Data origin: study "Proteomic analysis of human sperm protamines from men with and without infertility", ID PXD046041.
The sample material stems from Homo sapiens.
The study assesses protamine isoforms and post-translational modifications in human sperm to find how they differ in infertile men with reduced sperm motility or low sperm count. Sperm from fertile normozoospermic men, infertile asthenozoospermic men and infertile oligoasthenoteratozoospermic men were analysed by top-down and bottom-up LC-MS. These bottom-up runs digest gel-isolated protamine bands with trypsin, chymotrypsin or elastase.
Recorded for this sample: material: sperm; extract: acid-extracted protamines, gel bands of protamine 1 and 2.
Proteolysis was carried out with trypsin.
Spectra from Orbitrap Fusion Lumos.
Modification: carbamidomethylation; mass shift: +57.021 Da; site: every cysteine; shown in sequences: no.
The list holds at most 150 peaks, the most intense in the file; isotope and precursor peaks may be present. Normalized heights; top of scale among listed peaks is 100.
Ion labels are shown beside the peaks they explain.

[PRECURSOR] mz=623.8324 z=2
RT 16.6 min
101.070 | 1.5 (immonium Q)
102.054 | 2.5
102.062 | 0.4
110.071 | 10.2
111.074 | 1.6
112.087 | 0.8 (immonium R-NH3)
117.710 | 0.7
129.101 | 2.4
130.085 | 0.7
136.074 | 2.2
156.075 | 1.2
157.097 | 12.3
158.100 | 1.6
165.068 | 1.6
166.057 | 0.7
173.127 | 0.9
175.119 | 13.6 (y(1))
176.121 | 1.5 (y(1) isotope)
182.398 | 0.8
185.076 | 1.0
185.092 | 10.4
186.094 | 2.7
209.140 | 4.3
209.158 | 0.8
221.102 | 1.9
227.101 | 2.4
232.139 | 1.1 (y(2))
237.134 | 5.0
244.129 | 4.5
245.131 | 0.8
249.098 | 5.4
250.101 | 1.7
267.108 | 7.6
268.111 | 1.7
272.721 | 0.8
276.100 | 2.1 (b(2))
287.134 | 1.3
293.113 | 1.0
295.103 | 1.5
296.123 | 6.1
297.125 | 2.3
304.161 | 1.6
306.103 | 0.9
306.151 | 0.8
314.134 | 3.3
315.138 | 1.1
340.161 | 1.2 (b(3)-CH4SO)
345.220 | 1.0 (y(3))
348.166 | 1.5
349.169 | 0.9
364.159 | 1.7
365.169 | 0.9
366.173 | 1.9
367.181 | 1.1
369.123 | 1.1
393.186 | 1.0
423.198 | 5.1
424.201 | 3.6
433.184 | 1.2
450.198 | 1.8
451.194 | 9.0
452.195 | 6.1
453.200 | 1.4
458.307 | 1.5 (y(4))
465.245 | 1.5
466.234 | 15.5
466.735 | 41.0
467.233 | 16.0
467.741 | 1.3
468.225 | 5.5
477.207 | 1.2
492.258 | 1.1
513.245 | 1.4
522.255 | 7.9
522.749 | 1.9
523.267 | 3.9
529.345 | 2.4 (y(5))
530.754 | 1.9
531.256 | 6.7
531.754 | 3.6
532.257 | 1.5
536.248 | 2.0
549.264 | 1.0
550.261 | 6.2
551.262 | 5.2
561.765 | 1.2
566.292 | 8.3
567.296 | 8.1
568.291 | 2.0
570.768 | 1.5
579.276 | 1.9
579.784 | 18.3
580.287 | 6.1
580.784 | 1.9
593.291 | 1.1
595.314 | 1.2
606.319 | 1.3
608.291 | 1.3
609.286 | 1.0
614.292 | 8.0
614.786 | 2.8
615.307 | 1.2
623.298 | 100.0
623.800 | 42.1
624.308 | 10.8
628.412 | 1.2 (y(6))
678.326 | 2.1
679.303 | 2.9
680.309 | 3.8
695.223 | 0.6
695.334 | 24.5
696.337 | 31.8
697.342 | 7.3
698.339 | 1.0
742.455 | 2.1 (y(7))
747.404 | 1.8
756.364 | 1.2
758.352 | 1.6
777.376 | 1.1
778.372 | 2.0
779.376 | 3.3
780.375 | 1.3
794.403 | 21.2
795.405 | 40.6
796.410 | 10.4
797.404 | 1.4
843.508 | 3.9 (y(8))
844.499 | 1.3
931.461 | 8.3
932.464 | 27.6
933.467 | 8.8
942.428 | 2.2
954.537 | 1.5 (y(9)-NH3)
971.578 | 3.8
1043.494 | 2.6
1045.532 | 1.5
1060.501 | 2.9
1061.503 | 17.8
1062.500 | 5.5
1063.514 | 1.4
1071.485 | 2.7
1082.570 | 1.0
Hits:
  M[+15.9949]QQTNVALLGR, probable, 90%
Modifications: oxidation on M1
Explained intensity: 5%
Backbone bonds with an ion: 9 of 10
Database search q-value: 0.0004
Species: Homo sapiens
Neutral mass: 1245.650 Da
Order taken from the database: M1-Q2